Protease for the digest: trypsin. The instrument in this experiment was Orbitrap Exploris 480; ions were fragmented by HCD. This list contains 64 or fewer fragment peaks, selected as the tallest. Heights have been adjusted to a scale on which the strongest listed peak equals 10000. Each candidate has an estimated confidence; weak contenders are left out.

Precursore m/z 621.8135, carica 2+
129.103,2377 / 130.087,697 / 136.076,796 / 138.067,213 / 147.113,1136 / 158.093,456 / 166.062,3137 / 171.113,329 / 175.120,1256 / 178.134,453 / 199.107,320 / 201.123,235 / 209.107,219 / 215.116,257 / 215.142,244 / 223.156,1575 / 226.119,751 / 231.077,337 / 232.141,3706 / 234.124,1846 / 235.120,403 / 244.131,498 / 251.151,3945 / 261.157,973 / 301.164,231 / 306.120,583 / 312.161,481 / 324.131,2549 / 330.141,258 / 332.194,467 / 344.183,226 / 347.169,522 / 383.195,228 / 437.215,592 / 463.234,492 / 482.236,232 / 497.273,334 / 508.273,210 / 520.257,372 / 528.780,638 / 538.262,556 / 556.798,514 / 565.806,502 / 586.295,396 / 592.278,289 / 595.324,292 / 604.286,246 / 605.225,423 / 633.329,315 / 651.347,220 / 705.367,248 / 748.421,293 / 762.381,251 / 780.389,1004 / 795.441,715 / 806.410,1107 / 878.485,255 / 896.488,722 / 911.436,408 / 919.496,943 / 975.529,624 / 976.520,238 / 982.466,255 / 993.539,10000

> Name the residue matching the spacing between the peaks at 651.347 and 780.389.
For a gap of 129.042, the match is glutamate (E), with residue mass 129.043.

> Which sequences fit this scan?
DAHLTLEMANK
Confidence: 99%

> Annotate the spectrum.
{"129.103": "y1-H2O", "130.087": "y1-NH3", "147.113": "y1", "244.131": "y2-NH3", "261.157": "y2", "306.120": "b3-H2O", "324.131": "b3", "332.194": "y3", "344.183": "y6-H2O^2", "437.215": "b4", "463.234": "y4", "520.257": "b5-H2O", "528.780": "y9^2", "538.262": "b5", "592.278": "y5", "651.347": "b6", "705.367": "y6", "762.381": "b7-H2O", "780.389": "b7", "806.410": "y7", "911.436": "b8", "919.496": "y8", "982.466": "b9"}

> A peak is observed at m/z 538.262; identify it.
The identity of the m/z 538.262 peak is b5: the first 5 residues (DAHLT), charge 1+.

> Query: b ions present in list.
b3, b4, b5, b6, b7, b8 and b9.

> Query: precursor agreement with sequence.
Calculated m/z: 621.8110; error: +4.0 ppm.

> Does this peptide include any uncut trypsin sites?
Missed cleavages: none.